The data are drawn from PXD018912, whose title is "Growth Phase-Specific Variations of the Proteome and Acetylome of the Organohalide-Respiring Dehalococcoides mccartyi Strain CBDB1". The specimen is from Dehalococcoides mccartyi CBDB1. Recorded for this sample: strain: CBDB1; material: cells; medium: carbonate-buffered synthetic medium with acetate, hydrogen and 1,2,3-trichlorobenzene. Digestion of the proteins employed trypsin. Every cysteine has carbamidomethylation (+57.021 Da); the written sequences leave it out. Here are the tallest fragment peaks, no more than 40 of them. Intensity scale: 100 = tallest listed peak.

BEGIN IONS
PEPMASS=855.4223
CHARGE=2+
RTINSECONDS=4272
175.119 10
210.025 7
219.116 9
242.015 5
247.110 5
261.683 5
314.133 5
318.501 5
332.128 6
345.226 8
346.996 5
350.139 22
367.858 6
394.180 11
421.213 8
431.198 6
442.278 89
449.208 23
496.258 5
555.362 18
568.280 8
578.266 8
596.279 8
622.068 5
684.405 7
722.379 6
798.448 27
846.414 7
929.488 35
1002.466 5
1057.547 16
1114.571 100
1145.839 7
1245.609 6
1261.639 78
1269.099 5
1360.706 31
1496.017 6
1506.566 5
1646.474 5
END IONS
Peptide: TTM(+15.99)VFGQMNELPAVR [confident]
Mods: oxidation on M3
Precursor error: +1.4 ppm
Share of listed intensity explained: 85%
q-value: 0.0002
From protein: ATP synthase subunit beta (atpD, Q3ZZT7)
Measured neutral mass: 1708.830 Da
Fragment annotation:
- y1, 175.119
- int M(+15.99)V-28, 219.116
- int M(+15.99)V, 247.110
- b3-18, 332.128
- y3, 345.226
- b3, 350.139
- int M(+15.99)VF, 394.180
- a4, 421.213
- b4-18, 431.198
- y4, 442.278
- b4, 449.208
- y5, 555.362
- a5, 568.280
- b5-18, 578.266
- b5, 596.279
- y6, 684.405
- y7, 798.448
- p-18^2, 846.414
- y8, 929.488
- y9, 1057.547
- y10, 1114.571
- y11, 1261.639
- y12, 1360.706